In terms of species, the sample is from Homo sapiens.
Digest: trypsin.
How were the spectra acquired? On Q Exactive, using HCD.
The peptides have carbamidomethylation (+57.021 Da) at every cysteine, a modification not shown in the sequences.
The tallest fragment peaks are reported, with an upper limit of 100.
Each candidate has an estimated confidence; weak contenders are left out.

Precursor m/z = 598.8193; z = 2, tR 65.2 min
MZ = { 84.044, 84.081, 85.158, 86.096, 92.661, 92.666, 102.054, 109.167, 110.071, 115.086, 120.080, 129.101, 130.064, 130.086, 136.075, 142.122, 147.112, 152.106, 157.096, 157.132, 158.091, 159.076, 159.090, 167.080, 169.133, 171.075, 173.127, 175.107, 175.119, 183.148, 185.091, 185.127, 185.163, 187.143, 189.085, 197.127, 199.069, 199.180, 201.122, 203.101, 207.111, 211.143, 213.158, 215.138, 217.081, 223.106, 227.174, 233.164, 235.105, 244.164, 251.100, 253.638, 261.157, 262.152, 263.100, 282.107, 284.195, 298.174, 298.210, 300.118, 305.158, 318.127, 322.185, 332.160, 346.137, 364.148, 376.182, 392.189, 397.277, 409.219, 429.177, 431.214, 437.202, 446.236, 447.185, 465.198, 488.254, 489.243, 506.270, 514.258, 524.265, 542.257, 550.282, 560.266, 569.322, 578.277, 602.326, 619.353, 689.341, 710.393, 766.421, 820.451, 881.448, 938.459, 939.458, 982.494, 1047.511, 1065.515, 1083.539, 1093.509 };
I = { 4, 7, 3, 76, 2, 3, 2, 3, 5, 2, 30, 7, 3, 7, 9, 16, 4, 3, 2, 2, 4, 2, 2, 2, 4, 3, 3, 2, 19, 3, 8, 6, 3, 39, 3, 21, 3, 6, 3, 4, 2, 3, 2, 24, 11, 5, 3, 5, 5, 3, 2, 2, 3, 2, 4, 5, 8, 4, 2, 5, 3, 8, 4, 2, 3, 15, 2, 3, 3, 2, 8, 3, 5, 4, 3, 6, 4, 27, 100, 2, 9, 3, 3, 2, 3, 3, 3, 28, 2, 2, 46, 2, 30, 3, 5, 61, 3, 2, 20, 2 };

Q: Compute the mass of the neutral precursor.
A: 1195.624 Da, i.e. (m/z − 1.00728) × 2.

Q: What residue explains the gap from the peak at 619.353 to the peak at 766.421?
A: The step is 147.068; phenylalanine (F) has residue mass 147.068 and matches it.

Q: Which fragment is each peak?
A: 175.12: y1, 322.19: y2, 409.22: y3, 506.27: y4, 619.35: y5, 766.42: y6, 881.45: y7, 982.49: y8, 1083.54: y9, 215.14: b2, 431.21: b4, 578.28: b5, 158.09: y1-NH3, 305.16: y2-NH3, 392.19: y3-NH3, 488.25: y4-H2O, 489.24: y4-NH3, 602.33: y5-NH3, 197.13: b2-H2O, 298.17: b3-H2O, 560.27: b5-H2O, 187.14: a2, 550.28: a5, 157.10: internal PS-CO, 167.08: internal PS-H2O, 175.11: internal TT-CO, 183.15: internal IP-CO, 185.09: internal PS, 189.09: internal TD-CO, 199.07: internal TD-H2O, 203.10: internal TT, 207.11: internal SF-CO, 211.14: internal IP, 217.08: internal TD, 233.16: internal FI-CO, 235.11: internal SF, 261.16: internal FI, 263.10: internal DF, 300.12: internal TTD-H2O, 318.13: internal TTD, 332.16: internal PSF, 346.14: internal TDF-H2O, 364.15: internal TDF, 376.18: internal DFI, 465.20: internal TTDF, 86.10: immonium L/I, 120.08: immonium F

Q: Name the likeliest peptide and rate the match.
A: ITTDFIPSFR (secure)

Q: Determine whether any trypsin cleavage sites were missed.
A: Count: 0.

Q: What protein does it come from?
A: Complement C3 (C3, P01024), residues 521 to 530.